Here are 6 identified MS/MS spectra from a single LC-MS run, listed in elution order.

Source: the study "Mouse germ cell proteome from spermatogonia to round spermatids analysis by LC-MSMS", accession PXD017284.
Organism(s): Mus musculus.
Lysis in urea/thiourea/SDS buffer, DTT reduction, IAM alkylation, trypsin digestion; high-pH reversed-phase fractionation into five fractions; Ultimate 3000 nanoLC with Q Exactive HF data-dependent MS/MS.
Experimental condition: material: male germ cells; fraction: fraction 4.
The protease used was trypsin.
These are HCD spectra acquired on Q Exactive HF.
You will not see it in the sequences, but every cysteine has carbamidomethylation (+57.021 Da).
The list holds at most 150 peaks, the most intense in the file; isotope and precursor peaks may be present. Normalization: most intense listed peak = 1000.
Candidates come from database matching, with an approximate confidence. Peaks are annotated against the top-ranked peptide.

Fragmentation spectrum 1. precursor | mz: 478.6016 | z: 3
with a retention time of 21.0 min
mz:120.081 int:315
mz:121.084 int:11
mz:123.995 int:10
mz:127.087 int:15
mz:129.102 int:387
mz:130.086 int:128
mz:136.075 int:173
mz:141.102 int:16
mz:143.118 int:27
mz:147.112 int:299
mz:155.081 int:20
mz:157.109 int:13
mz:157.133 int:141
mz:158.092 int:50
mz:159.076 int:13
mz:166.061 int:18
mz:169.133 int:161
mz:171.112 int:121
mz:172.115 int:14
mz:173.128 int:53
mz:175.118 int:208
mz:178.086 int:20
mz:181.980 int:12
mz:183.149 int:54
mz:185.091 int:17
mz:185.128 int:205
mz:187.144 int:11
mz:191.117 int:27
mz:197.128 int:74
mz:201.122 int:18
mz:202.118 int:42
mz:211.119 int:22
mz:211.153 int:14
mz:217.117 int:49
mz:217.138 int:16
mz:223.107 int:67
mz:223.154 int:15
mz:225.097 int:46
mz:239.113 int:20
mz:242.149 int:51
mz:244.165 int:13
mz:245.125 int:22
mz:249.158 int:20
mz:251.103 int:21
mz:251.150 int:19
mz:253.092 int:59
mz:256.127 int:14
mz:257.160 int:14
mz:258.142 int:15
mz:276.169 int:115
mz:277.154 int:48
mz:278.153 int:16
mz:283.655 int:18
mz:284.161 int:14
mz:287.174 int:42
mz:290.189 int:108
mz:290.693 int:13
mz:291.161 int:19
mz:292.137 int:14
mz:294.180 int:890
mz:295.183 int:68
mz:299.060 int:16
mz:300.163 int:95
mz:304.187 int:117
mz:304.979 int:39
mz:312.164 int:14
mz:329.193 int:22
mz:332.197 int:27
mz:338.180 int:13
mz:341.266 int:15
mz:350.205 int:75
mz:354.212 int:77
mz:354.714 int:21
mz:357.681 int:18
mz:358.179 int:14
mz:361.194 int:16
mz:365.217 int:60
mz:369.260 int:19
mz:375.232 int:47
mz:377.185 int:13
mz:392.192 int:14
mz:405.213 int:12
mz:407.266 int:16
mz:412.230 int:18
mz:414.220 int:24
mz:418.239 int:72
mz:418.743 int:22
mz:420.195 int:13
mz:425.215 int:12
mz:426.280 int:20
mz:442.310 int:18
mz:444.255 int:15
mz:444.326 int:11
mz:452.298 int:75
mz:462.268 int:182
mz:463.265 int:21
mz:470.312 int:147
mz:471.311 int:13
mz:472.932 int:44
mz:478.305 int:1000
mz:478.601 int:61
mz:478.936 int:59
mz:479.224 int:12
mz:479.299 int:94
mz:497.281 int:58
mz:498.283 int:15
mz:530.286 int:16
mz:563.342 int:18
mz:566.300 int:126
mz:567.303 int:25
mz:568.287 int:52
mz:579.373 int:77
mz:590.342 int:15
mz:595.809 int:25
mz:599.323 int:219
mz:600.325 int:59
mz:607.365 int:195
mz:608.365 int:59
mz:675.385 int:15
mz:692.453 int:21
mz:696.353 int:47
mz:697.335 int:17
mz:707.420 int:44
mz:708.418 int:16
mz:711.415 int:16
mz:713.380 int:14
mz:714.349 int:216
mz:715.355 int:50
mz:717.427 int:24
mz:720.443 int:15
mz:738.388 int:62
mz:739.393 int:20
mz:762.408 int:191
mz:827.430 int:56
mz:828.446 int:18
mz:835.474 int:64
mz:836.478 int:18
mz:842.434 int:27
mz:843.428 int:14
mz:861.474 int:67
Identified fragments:
ion	m/z
y1	175.12
y3	375.23
y4	462.27
y5	599.32
y5^2	300.16
y6	714.35
y6^2	357.68
y7	827.43
y7^2	414.22
b3	369.26
b4	470.31
b5	607.37
b5^2	304.19
b6	720.44
b7	835.47
b7^2	418.24
b9^2	530.29
y1-H2O	157.11
y1-NH3	158.09
y2-NH3	245.13
y4-H2O	444.26
y5-H2O^2	291.16
y7-H2O^2	405.21
b2-NH3^2	120.08
b4-H2O	452.30
b5-NH3	590.34
a3	341.27
a4	442.31
a5	579.37
a6	692.45
precursor-NH3^3	472.93
precursor^3	478.60
internal HSL	338.18
internal HSLS	425.22
b7^2+i	418.74
b4+i	471.31
precursor^3+i	478.94
y5+i	600.33
b5+i	608.37
y6+i	715.36
b7+i	836.48
Best hit: RVLTHIDHSLSR - 99%
Bond coverage: 8 of 11
Stretches of unproven order: R1-L3, L10-S11

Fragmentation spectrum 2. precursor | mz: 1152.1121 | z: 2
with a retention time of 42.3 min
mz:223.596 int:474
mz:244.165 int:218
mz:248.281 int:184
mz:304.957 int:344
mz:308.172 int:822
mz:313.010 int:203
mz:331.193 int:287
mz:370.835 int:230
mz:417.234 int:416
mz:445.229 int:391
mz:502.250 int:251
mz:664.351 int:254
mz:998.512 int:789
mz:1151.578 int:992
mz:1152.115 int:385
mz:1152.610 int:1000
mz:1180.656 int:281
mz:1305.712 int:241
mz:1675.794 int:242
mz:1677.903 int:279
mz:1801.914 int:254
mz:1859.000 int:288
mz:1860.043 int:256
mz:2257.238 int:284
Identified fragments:
ion	m/z
y2	244.17
y3	331.19
y12	1305.71
y18	1859.00
b3	308.17
b4	445.23
b5	502.25
b10	998.51
b13-H2O^2	664.35
a4	417.23
precursor^2	1152.12
precursor^2+i	1152.61
Best hit: GIHHGPTVAQPIHLDSAQLSPK - 90%
Bond coverage: 6 of 21
Stretches of unproven order: G1-H3, P6-Q10, P11-L19, P21-K22

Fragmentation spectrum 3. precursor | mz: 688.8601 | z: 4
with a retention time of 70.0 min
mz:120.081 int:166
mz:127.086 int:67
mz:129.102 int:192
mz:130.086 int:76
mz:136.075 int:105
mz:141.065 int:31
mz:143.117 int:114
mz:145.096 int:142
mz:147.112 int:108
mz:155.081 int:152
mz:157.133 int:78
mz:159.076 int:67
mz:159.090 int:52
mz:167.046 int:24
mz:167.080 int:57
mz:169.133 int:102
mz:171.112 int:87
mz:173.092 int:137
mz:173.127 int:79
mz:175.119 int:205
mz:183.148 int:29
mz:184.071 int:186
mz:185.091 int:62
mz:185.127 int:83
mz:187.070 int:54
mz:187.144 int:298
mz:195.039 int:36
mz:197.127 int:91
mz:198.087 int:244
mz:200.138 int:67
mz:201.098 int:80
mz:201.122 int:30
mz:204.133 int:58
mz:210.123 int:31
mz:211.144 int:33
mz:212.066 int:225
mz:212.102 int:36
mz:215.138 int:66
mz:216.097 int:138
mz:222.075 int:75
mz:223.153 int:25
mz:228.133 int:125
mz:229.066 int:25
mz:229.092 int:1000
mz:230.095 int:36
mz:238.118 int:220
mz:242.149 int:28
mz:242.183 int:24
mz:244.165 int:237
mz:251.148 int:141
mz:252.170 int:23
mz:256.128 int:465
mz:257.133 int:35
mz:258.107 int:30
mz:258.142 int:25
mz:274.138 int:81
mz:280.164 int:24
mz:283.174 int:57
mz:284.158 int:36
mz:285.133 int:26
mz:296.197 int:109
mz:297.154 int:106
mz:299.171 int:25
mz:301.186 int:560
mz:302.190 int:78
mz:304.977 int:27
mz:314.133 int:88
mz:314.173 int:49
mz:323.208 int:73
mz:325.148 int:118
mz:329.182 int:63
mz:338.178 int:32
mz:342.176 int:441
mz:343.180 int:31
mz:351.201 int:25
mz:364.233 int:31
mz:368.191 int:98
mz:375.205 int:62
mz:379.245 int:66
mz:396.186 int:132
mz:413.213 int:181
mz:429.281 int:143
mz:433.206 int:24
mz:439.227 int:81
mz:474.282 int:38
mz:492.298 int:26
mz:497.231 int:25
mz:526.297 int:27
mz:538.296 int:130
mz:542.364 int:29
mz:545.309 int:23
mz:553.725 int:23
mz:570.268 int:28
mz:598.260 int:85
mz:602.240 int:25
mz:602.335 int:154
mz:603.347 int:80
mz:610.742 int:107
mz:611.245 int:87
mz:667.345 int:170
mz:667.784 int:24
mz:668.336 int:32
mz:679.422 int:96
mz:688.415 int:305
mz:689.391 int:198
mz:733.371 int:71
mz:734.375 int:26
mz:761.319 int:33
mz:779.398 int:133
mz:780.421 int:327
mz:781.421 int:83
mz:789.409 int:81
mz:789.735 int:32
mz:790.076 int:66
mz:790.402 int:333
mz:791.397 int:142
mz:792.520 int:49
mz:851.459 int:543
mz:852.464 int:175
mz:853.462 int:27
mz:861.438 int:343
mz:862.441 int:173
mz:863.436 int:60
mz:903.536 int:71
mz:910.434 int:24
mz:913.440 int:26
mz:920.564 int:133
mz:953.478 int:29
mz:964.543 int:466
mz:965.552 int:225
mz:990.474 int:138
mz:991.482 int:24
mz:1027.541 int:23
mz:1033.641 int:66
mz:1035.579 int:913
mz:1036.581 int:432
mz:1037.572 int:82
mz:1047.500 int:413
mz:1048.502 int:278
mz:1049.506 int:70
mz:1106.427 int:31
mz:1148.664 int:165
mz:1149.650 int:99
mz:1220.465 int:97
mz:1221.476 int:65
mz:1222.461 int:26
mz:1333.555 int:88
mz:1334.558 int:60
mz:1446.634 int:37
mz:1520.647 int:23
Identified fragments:
ion	m/z
y1	147.11
y2	204.13
y3	301.19
y4	429.28
y5	542.36
y6	679.42
y8	920.56
y9	1033.64
y20^3	789.41
b2	173.09
b3	274.14
y1-H2O	129.10
y1-NH3	130.09
y3-H2O	283.17
y3-NH3	284.16
y8-NH3	903.54
b2-H2O	155.08
b3-H2O	256.13
a2	145.10
F immonium	120.08
Y immonium	136.08
b3-H2O+i	257.13
y3+i	302.19
Best hit: ATTLPTDFHYETDNLIQLHLKPGK - 90%
Bond coverage: 11 of 23
Stretches of unproven order: A1-T2, P5-L15, Q17-L18
Likely also present: ASGLGEAGMGAWLR, 2+, precursor 688.34. Ions: b2 159.08, y1 175.12, b3 216.10, b4 329.18, y3 474.28, y5 602.34, y7 790.40, y8 861.44, y9 990.47, y10 1047.50

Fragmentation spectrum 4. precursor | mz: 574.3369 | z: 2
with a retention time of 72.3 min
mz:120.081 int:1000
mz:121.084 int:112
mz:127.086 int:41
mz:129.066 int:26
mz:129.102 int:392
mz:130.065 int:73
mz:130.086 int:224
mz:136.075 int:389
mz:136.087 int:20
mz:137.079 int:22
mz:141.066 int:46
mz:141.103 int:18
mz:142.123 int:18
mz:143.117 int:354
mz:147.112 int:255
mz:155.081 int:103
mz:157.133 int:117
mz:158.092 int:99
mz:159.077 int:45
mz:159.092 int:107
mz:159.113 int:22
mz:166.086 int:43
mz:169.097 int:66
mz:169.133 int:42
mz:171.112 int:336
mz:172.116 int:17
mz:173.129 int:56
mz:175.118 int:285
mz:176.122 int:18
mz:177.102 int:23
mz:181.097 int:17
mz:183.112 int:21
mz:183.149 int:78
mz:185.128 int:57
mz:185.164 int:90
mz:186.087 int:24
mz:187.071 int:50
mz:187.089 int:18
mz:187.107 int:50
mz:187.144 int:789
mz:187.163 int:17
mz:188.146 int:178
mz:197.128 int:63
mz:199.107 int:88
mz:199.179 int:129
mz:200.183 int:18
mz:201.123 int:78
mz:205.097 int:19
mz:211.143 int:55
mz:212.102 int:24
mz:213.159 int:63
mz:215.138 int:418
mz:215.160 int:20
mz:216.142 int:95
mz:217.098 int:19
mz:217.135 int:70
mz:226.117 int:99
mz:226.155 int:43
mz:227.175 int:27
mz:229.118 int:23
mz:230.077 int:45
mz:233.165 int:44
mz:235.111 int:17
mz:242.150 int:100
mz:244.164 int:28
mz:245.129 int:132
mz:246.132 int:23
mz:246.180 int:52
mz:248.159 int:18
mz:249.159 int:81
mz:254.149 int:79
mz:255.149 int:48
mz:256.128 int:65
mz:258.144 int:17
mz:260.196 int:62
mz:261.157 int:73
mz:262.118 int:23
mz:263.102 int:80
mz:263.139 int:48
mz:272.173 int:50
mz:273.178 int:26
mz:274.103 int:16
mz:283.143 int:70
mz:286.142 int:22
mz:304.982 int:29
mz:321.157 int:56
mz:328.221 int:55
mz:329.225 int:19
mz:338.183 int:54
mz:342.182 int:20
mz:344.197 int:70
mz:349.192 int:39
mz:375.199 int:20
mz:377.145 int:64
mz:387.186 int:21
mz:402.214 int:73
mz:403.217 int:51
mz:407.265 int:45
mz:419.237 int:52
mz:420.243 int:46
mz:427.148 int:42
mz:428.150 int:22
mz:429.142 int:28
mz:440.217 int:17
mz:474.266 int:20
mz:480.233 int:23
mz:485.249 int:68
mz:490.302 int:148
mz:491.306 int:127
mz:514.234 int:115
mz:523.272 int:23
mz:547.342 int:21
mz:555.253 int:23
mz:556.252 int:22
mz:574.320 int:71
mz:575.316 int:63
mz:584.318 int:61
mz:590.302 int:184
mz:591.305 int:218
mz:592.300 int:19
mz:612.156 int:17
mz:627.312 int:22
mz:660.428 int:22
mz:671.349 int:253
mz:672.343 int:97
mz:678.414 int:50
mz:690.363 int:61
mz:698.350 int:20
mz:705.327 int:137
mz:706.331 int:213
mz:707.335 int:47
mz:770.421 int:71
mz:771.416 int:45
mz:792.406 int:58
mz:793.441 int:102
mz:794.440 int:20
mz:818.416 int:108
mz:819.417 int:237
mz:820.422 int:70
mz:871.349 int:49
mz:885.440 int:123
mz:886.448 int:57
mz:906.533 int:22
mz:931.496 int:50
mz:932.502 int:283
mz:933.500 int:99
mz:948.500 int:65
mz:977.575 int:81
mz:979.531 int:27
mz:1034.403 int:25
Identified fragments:
ion	m/z
y1	147.11
y2	260.20
y3	407.27
y6	678.41
y7	793.44
y8	906.53
y9	977.58
b2	171.11
b3	242.15
y1-H2O	129.10
y1-NH3	130.09
a2	143.12
internal DGT	274.10
internal LDG	286.14
internal LDGT	387.19
F immonium	120.08
F immonium+i	121.08
b2+i	172.12
y7+i	794.44
Best hit: AVALDGTLFLK - 99%
Bond coverage: 7 of 10
Stretches of unproven order: A1-V2, G6-L8

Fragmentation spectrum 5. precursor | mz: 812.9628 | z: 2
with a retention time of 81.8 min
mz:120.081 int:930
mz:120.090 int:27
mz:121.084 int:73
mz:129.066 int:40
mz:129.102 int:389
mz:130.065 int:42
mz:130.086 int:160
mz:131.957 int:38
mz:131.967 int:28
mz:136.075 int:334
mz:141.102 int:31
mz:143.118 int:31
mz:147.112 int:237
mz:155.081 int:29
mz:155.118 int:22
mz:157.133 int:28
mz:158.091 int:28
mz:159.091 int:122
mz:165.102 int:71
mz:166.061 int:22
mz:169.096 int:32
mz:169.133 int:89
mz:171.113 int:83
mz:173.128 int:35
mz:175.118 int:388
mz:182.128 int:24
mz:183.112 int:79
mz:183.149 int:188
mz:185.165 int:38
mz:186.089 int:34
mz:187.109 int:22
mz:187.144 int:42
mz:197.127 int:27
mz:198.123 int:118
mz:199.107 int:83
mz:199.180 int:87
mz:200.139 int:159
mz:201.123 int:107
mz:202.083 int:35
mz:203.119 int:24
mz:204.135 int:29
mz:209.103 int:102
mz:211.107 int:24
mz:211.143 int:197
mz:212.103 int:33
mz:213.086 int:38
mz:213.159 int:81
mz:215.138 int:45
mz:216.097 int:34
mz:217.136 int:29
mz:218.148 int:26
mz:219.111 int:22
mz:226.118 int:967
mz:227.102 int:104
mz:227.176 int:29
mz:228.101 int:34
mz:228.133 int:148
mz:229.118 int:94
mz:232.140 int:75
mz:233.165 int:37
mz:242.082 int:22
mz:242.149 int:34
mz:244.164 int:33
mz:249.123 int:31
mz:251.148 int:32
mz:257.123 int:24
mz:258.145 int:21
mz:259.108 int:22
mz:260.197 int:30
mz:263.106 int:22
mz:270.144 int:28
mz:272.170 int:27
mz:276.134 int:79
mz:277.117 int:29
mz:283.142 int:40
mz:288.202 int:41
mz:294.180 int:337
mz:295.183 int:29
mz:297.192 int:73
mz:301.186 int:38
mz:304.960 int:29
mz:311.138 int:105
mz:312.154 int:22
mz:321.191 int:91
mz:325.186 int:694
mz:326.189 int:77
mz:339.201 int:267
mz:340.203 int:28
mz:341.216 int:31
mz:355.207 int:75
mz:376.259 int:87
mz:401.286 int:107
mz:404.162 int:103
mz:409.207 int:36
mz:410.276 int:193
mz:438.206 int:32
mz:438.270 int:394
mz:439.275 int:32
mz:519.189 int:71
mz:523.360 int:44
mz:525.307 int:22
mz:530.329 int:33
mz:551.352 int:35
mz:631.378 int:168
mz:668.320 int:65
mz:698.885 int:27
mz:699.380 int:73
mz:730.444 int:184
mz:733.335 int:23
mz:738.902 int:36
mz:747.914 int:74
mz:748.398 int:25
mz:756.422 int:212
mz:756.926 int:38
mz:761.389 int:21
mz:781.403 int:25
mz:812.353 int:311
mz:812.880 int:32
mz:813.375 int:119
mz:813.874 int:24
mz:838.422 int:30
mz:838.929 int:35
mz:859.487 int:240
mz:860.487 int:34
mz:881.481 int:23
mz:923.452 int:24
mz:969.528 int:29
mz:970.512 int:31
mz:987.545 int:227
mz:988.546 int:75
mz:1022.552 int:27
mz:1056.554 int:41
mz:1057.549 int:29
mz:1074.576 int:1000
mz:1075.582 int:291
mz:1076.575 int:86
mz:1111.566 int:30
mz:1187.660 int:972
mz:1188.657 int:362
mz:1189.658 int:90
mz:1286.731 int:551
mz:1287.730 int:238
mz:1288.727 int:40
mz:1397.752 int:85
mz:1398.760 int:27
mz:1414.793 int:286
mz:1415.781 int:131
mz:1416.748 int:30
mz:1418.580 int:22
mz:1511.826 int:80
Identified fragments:
ion	m/z
y1	175.12
y2	288.20
y3	401.29
y4	530.33
y5	631.38
y6	730.44
y7	859.49
y8	987.55
y9	1074.58
y10	1187.66
y11	1286.73
y12	1414.79
y13	1511.83
y13^2	756.42
b2	211.14
b3	339.20
b4	438.27
b5	551.35
y1-NH3	158.09
y8-H2O	969.53
y8-NH3	970.51
y12-NH3	1397.75
y12-H2O^2	698.89
y12-NH3^2	699.38
y13-NH3^2	747.91
b3-H2O	321.19
a2	183.15
a4	410.28
a5	523.36
internal LS-CO	173.13
internal LS-H2O	183.11
internal VL-CO	185.17
internal PQ-CO	198.12
internal LL-CO	199.18
internal QV-CO	200.14
internal LS	201.12
internal EV-H2O	211.11
internal VL	213.16
internal SQ	216.10
internal PQ	226.12
internal LL	227.18
internal QV	228.13
internal EV	229.12
internal PQV	325.19
internal QVL	341.22
internal PQV+i	326.19
b3+i	340.20
b4+i	439.28
y13^2+i	756.93
y7+i	860.49
y8+i	988.55
y9+i	1075.58
y10+i	1188.66
y10+2i	1189.66
y11+i	1287.73
y11+2i	1288.73
y12-NH3+i	1398.76
Best hit: IPQVLSQEVTELLR - 99%
Bond coverage: 13 of 13
Stretches of unproven order: none

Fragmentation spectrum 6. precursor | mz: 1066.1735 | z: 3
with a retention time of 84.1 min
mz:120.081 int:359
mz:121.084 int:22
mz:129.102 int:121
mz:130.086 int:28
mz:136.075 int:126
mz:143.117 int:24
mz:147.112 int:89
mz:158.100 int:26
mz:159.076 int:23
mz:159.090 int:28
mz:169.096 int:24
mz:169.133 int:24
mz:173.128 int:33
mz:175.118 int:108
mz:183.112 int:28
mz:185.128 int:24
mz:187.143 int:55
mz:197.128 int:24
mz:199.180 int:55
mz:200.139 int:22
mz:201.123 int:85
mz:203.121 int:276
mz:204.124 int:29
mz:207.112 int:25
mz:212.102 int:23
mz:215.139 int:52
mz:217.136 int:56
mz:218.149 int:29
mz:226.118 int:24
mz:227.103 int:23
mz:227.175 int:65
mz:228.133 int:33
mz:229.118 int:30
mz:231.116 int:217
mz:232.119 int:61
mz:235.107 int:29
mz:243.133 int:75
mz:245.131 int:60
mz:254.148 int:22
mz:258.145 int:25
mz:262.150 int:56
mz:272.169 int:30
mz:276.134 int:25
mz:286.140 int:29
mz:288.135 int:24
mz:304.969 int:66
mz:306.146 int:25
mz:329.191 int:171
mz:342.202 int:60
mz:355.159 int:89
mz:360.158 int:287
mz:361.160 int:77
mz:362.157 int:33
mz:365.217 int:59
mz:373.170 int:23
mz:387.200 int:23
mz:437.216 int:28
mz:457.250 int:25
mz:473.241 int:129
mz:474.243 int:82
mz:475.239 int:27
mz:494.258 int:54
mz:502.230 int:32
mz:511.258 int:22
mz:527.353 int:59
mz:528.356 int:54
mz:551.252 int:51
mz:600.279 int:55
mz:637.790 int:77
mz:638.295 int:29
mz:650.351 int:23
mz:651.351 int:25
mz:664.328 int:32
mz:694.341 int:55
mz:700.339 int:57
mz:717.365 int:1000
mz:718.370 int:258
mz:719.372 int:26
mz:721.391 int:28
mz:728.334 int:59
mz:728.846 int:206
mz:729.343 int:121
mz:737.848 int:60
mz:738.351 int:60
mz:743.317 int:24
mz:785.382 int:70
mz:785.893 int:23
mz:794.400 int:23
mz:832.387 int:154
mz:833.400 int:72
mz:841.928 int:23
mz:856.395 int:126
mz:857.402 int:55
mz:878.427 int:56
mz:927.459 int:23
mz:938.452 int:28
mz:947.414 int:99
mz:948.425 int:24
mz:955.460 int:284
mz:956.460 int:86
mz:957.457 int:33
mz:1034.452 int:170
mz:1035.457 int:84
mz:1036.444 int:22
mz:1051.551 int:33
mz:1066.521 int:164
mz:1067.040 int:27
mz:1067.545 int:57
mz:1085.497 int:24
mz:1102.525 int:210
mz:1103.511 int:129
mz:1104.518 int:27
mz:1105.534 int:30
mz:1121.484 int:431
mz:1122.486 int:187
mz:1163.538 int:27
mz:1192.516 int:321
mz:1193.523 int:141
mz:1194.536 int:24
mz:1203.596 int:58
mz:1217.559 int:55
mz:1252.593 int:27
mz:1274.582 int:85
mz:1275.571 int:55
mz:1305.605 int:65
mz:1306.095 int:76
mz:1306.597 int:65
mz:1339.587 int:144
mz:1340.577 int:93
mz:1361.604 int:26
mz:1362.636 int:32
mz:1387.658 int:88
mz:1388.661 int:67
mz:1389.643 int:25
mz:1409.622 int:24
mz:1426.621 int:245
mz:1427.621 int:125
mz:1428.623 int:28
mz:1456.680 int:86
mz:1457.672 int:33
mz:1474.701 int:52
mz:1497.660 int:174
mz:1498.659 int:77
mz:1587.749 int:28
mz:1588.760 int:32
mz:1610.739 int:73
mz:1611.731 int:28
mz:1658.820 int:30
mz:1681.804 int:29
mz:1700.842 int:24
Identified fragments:
ion	m/z
y1	175.12
y2	272.17
y3	329.19
y4	457.25
y6	717.37
y7	832.39
y8	947.41
y9	1034.45
y10	1121.48
y11	1192.52
y12	1339.59
y13	1426.62
y14	1497.66
y15	1610.74
b4	437.22
b5	600.28
b6	728.33
b7	856.40
b8	955.46
b9	1102.53
y6-NH3	700.34
b9-NH3	1085.50
b13-NH3	1456.68
b13-NH3^2	728.85
b14-NH3^2	785.38
b15-NH3^2	841.93
a2	143.12
a8	927.46
internal AS	159.08
internal LS-CO	173.13
internal LS-H2O	183.11
internal LA	185.13
internal IL-CO	199.18
internal QV-CO	200.14
internal LS	201.12
internal SF-CO	207.11
internal IL	227.18
internal QV	228.13
internal SF	235.11
internal GLS	258.15
internal ASF-H2O	288.14
internal ASF	306.15
F immonium	120.08
Y immonium	136.08
F immonium+i	121.08
y6+i	718.37
y6+2i	719.37
b13-NH3^2+i	729.34
b7+i	857.40
y8+i	948.43
b8+i	956.46
b8+2i	957.46
y9+i	1035.46
y10+i	1122.49
y11+i	1193.52
y11+2i	1194.54
y13+i	1427.62
y13+2i	1428.62
b13-NH3+i	1457.67
y14+i	1498.66
y15+i	1611.73
Best hit: IGEHYQQVFNGLSILASFASSDDPYQGPR - 99%
Bond coverage: 20 of 28
Stretches of unproven order: I1-H4, N10-I14, P24-Y25